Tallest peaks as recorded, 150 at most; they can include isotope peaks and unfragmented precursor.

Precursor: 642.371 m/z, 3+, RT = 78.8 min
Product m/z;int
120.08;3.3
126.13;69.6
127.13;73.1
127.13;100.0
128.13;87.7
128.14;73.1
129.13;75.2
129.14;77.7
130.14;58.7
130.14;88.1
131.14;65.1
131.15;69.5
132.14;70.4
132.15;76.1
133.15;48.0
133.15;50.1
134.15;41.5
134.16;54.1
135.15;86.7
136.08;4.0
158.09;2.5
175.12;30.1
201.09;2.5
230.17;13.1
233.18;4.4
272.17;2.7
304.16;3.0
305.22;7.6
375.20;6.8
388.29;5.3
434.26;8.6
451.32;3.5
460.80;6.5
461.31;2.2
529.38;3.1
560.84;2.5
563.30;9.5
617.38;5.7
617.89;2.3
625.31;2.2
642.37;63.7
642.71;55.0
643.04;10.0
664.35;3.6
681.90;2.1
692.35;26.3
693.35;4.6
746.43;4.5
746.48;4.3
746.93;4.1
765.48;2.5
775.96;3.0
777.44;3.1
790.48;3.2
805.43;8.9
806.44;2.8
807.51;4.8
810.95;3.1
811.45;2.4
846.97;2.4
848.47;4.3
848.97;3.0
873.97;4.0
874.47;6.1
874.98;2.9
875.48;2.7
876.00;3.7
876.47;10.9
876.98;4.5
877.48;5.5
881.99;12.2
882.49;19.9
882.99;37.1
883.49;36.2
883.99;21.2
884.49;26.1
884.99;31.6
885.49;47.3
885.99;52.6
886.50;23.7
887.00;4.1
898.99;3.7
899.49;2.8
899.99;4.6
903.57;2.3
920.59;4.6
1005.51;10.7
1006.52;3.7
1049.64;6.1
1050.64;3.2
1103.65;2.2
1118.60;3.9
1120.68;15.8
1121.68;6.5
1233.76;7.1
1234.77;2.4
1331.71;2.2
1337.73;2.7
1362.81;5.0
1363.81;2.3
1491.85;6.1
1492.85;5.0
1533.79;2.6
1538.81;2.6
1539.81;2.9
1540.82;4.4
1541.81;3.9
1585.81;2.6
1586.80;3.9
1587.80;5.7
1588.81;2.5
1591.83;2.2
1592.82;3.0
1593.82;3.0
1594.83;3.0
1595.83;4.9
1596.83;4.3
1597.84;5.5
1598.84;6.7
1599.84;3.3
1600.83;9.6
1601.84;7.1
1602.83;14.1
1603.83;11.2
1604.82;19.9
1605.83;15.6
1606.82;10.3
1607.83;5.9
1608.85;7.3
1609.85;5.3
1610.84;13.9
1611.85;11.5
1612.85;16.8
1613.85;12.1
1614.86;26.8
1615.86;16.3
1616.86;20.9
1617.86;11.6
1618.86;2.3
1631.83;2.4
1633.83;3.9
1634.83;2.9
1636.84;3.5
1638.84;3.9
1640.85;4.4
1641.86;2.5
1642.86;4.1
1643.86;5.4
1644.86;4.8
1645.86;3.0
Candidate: [+304.2071]-EEEIAELK[+304.2071]AER
Confidence: firm, 99%
Competing matches: n/a
Modifications: a TMTpro tag on the N-terminus and a TMTpro tag on K8 | Share of listed intensity explained: 69%
Identified fragments: tag reporter (126.13); tag reporter (127.13); tag reporter (127.13); tag reporter (128.13); tag reporter (128.14); tag reporter (129.13); tag reporter (129.14); tag reporter (130.14); tag reporter (130.14); tag reporter (131.14); tag reporter (131.15); tag reporter (132.14); tag reporter (132.15); tag reporter (133.15); tag reporter (133.15); tag reporter (134.15); tag reporter (134.16); tag reporter (135.15); y1-NH3 (158.09); y1 (175.12); y2 (304.16); intact tag (305.22); y3 (375.20); b1 (434.26); y5^2 (460.80); y5^2+i (461.31); y7^2 (560.84); b2 (563.30); y8^2 (617.38); y8^2+i (617.89); precursor^3 (642.37); precursor^3+i (642.71); precursor^3+2i (643.04); a3 (664.35); y9^2 (681.90); b3 (692.35); b3+i (693.35); y10^2 (746.43); int(AELK[+304.2071]) (746.48); y10^2+i (746.93); b8^2 (775.96); a4 (777.44); y4-NH3 (790.48); b4 (805.43); b4+i (806.44); y4 (807.51); a5 (848.47); b10^2 (876.00); b5 (876.47); b5+i (877.48); y5-NH3 (903.57); y5 (920.59); b6 (1005.51); b6+i (1006.52); y6 (1049.64); y6+i (1050.64); y7-NH3 (1103.65); b7 (1118.60); y7 (1120.68); y7+i (1121.68); y8 (1233.76); y8+i (1234.77); y9 (1362.81); y9+i (1363.81); y10 (1491.85); y10+i (1492.85)

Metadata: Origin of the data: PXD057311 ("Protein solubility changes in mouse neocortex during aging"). Biological source: Mus musculus. The study examines how protein solubility changes in mouse neocortex during aging, profiling the insoluble proteome (insolubilome) as a readout of proteostasis. Neocortex tissue fractions from mice of different ages were labelled with 18-plex TMT, pooled and fractionated, so every run contains all conditions. Sample details: run type: fraction series; material: neocortex; fraction: basic pH fraction 42. The peptides result from digestion with trypsin. Instrument: Orbitrap Exploris 480; fragmentation: HCD.